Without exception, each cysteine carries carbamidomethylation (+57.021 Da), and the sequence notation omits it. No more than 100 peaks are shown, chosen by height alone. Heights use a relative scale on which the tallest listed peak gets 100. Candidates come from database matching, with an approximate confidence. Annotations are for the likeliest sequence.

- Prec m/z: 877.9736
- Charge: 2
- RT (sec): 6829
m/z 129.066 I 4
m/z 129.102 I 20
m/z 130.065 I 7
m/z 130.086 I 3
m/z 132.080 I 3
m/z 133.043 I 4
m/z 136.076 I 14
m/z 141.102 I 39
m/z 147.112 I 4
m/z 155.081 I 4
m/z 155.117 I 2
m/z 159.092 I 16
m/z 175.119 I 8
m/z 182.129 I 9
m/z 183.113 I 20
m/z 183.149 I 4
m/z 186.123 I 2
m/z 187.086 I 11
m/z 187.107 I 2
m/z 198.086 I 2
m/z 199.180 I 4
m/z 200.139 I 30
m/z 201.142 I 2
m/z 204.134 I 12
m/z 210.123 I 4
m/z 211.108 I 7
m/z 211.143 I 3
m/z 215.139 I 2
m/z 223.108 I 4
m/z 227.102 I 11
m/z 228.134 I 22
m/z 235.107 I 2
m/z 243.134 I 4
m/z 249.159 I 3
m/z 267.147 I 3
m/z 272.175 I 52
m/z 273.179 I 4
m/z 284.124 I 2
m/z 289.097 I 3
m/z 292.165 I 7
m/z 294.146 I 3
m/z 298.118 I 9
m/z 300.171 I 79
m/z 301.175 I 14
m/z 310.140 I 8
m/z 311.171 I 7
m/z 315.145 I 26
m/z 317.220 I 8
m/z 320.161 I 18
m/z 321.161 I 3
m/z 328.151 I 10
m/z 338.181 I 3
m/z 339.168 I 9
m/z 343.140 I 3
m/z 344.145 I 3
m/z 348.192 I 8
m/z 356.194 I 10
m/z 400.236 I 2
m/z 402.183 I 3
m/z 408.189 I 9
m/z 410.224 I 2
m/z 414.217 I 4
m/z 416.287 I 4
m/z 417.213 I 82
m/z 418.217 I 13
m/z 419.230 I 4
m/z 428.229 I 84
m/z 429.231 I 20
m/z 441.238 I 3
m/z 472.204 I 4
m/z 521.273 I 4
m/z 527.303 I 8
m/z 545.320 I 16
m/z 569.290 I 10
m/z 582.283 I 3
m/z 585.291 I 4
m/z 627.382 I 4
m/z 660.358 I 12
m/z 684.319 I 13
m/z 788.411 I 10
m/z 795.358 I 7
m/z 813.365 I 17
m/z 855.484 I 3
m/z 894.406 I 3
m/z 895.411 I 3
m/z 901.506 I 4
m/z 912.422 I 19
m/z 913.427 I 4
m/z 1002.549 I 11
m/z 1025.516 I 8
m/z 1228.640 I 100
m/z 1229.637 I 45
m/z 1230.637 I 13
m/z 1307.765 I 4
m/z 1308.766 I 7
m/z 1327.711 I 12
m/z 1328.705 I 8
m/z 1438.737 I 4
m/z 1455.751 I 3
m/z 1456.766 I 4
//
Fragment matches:
y11 1228.640
b3 428.229
b2 300.171
a2 272.175
y11 isotope 1229.637
internal QV-28 200.139
internal WQ 315.145
internal QV 228.134
y1-18 129.102
b3 isotope 429.231
y5 545.320
immonium W 159.092
b2 isotope 301.175
y11 2nd isotope 1230.637
internal PETLQD 684.319
y12 1327.711
y6 660.358
y2 204.134
internal PE 227.102
y9 1002.549
internal PETLQ 569.290
internal PET 328.151
y7 788.411
y12 isotope 1328.705
y3 317.220
b4 527.303
internal PET-18 310.140
y4 416.287
a2 isotope 273.179
y8 901.506
y1 147.112
y13 isotope 1456.766
b12 1438.737
internal WQV 414.217
internal QDEV 472.204
internal PETL 441.238
y13 1455.751
y1-17 130.086
internal DEV 344.145
a3 400.236
y2-17 187.107
b3-18 410.224
internal QV-28 isotope 201.142
y2-18 186.123
internal TL 215.139
Shortlist:
- LWQVPETLQDEVLGK (firm)
Formula: C80H127N19O25
Error: +4.3 ppm
Share of listed intensity explained: 62%
Bond coverage: 12 of 14
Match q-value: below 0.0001
Observed mass: 1753.933 Da

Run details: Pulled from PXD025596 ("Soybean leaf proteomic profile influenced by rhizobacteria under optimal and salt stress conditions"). organism=Glycine max. Sample details: material: leaf; setting: growth chamber, vermiculite; time: 28 days after planting. Digestion enzyme: trypsin. Tandem mass spectra were obtained on Q Exactive HF.